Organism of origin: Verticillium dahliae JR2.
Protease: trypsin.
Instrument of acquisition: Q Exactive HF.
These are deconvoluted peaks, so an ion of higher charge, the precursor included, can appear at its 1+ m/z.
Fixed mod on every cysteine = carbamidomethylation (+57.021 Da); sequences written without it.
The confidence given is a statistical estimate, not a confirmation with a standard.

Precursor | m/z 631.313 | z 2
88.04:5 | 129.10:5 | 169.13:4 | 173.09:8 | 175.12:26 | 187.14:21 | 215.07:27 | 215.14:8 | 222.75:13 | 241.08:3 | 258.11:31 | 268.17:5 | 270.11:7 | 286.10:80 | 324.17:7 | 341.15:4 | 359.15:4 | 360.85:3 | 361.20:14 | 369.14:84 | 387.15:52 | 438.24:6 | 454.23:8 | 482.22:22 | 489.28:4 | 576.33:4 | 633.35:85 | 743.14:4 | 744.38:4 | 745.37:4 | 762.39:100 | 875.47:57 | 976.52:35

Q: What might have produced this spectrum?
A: (+42.01)-GDATIEGSKWR
Certainty: 0.99

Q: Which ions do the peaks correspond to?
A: 88.04 (imm(D)), 173.09 (int(AT)), 175.12 (y1), 187.14 (int(TI-CO)), 215.07 (b2), 215.14 (int(TI)), 258.11 (a3), 286.10 (b3), 359.15 (a4), 361.20 (y2), 369.14 (b4-H2O), 387.15 (b4), 438.24 (y7++), 482.22 (b5-H2O), 576.33 (y4), 633.35 (y5), 744.38 (y6-H2O), 745.37 (y6-NH3), 762.39 (y6), 875.47 (y7), 976.52 (y8)

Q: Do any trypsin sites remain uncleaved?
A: 1, namely after K9.

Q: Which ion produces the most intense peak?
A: Ion y6 is the peak at m/z 762.39: the last 6 residues (EGSKWR), charge 1+.

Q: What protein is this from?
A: Large ribosomal subunit protein eL14 domain-containing protein (BJF96_g8771, A0A2J8E1S0), residues 2 to 12.